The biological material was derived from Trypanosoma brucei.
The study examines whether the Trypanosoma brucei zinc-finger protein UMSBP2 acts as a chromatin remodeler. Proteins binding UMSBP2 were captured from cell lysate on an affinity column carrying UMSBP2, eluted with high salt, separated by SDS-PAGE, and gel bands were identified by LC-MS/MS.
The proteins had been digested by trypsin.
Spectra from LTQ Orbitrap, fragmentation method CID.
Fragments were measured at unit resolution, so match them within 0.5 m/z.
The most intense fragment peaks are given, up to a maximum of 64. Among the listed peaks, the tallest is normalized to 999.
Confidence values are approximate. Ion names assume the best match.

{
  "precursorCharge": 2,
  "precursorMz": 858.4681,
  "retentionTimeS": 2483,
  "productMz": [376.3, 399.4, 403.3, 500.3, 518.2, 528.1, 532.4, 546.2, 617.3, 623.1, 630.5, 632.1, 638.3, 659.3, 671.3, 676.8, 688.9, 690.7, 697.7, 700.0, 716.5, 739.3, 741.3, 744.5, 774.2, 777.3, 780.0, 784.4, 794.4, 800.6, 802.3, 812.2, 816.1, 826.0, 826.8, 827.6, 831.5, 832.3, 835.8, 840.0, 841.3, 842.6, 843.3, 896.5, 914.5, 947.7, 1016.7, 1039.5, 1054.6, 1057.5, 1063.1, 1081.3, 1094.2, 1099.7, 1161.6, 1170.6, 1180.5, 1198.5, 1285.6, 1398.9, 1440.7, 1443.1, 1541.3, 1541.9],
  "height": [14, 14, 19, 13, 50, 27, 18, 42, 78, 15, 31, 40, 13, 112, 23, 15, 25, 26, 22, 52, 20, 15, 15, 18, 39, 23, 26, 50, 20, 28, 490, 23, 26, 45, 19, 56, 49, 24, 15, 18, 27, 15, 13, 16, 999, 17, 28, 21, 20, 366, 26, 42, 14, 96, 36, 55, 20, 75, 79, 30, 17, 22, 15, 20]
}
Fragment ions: 528.1 (b5-H2O), 546.2 (b5), 617.3 (y5), 659.3 (b6), 700.0 (y12 2+), 784.4 (b7-H2O), 802.3 (b7), 914.5 (y8), 1039.5 (y9-H2O), 1057.5 (y9), 1099.7 (b10), 1180.5 (b11-H2O), 1198.5 (b11), 1398.9 (y12), 1541.9 (b14)
Peptide candidates:
  AVFLDLE(me)PTVVDEVR (90%)
Molecular formula: C78H126N18O25
Calculated mass: 1714.9142 Da
Bonds covered: 7 of 14
Protein match: Tubulin alpha chain (TB927.1.2340, Q4GYY5)
Protein positions: 65-79
Precursor neutral mass: 1714.922 Da
Order not shown by the fragments: A1-F3, L4-D5, P8-V10, D12-V14